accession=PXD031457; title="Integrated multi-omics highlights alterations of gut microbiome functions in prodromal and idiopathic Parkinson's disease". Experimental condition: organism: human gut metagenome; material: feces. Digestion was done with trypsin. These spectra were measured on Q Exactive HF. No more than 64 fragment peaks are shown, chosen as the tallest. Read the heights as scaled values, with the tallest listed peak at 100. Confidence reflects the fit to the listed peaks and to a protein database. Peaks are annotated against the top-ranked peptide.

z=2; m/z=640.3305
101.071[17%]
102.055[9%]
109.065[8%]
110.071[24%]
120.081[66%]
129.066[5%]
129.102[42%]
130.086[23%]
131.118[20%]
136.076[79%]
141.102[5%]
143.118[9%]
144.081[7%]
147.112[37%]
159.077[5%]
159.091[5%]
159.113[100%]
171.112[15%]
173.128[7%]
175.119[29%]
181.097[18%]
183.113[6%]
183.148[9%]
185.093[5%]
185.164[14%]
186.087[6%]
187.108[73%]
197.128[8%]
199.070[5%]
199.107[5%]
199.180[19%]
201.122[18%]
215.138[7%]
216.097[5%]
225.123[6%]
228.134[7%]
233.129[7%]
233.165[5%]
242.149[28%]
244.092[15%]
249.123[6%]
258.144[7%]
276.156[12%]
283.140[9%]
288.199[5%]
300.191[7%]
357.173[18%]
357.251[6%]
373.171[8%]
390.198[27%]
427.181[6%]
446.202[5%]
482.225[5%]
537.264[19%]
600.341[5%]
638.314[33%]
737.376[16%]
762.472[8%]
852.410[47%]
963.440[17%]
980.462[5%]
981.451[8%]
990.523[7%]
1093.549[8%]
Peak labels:
* 147.112 = y1 +K
* 276.156 = y2 +E
* 390.198 = y3 +N
* 537.264 = y4 +F
* 638.314 = y5 +T
* 737.376 = y6 +V
* 852.410 = y7 +D
* 980.462 = y8 +Q
* 1093.549 = y9 +L
* 187.108 = b2 +SV
* 300.191 = b3 +L
* 129.102 = y1-H2O
* 130.086 = y1-NH3
* 258.144 = y2-H2O
* 373.171 = y3-NH3
* 963.440 = y8-NH3
* 482.225 = y8-NH3^2+
* 159.113 = a2
* 173.128 = internal VT-CO
* 183.113 = internal VT-H2O
* 201.122 = internal VT
* 216.097 = internal QD-CO
* 242.149 = internal LQ
* 244.092 = internal QD
* 249.123 = internal TF
* 357.173 = internal LQD
* 101.071 = immonium Q
* 102.055 = immonium E
* 120.081 = immonium F
Peptide call: SVLQDVTFNEK [near certain, 99%]
Modified residues: none | Molecular formula: C56H90N14O20 | Precursor mass error: +0.7 ppm | Matched intensity: 64% | Observed mass: 1278.646 Da | Order taken from the database: S1-V2